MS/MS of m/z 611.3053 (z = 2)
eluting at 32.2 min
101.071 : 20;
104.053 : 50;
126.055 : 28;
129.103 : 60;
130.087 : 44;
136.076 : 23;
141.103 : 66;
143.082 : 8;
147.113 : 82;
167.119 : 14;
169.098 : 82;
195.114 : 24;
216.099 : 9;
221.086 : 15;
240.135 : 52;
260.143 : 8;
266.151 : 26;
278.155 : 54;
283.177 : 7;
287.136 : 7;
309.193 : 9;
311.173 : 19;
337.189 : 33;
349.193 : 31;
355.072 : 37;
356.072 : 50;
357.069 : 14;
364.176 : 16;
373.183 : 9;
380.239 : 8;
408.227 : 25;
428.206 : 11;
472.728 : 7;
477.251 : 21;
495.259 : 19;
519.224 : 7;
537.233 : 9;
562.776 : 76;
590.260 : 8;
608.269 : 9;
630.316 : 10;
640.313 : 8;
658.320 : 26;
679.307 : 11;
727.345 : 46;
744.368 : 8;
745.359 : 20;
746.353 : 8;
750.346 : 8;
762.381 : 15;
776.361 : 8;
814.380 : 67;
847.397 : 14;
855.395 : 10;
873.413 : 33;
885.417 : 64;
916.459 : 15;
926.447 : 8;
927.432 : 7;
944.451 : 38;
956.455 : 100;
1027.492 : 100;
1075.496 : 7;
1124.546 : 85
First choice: PPAAASYSQAMK (near certain, 99%)
Molecular formula: C53H84N14O17S
Calculated mass: 1220.5860 Da
Error: +8.3 ppm
Share of listed intensity explained: 83%
Cleavages seen: 11 of 11
Specificity: one end was not made by the enzyme
Order not fixed by the main ion series: none
Fragment assignments: y1 = 147.113 | y2 = 278.155 | y3 = 349.193 | y4 = 477.251 | y6 = 727.345 | y6(2+) = 364.176 | y7 = 814.380 | y8 = 885.417 | y9 = 956.455 | y10 = 1027.492 | y11 = 1124.546 | y11(2+) = 562.776 | b2 = 195.114 | b3 = 266.151 | b4 = 337.189 | b5 = 408.227 | b6 = 495.259 | b7 = 658.320 | b8 = 745.359 | b9 = 873.413 | b10 = 944.451 | b11 = 1075.496 | y1-H2O = 129.103 | y1-NH3 = 130.087 | y2-H2O = 260.143 | b7-H2O = 640.313 | b10-H2O = 926.447 | b10-NH3 = 927.432 | a2 = 167.119 | a4 = 309.193 | a10 = 916.459 | PA-CO internal = 141.103 | AA internal = 143.082 | PA internal = 169.098 | SQ internal = 216.099 | PAA internal = 240.135 | SQA internal = 287.136 | PAAA internal = 311.173 | Imm-Q = 101.071 | Imm-M = 104.053 | Imm-Y = 136.076

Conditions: The sample was taken from Saccharomyces cerevisiae. Experimental condition: material: mitochondria; genotype: wild type; method: Orbitrap Exploris 480, DDA positive mode. Cleaved with trypsin. How were the ions fragmented? By HCD.